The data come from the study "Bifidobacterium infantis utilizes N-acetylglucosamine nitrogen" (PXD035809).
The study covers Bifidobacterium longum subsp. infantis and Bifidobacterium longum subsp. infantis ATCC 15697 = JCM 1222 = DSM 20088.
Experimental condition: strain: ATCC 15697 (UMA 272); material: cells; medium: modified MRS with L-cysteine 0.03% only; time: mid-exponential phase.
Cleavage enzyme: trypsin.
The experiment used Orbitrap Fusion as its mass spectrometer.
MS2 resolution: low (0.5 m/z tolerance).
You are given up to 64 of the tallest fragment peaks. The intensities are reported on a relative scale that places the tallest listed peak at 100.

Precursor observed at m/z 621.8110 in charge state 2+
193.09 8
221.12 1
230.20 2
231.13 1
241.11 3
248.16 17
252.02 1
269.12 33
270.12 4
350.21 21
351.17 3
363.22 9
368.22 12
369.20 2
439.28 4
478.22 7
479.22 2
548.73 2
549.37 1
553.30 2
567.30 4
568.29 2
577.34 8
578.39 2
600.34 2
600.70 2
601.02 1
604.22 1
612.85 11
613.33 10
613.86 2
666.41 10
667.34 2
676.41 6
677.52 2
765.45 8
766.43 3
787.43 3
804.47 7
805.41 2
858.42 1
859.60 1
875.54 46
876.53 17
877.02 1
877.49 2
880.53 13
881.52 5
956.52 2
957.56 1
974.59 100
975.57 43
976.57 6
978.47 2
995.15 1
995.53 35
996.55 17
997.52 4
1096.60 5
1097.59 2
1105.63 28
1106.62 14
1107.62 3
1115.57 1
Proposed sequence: HMVAQVVDDTK - 0.99
Formula: C52H87N15O18S; Explained intensity: 88%; Cleavages seen: 10 of 10; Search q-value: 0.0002; Taxon: Bifidobacterium longum; Precursor neutral mass: 1241.607 Da
What each peak is: [(230.20, "y2-H2O"), (241.11, "a2"), (248.16, "y2"), (269.12, "b2"), (350.21, "b3-H2O"), (363.22, "y3"), (368.22, "b3"), (369.20, "b3 isotope"), (439.28, "b4"), (478.22, "y4"), (479.22, "y4 isotope"), (553.30, "y10^2"), (567.30, "b5"), (568.29, "b5 isotope"), (577.34, "y5"), (578.39, "y5 isotope"), (612.85, "precursor-H2O^2"), (666.41, "b6"), (667.34, "b6 isotope"), (676.41, "y6"), (677.52, "y6 isotope"), (765.45, "b7"), (766.43, "b7 isotope"), (787.43, "y7-NH3"), (804.47, "y7"), (805.41, "y7 isotope"), (875.54, "y8"), (876.53, "y8 isotope"), (880.53, "b8"), (881.52, "b8 isotope"), (974.59, "y9"), (975.57, "y9 isotope"), (995.53, "b9"), (996.55, "b9 isotope"), (1096.60, "b10"), (1097.59, "b10 isotope"), (1105.63, "y10"), (1106.62, "y10 isotope")]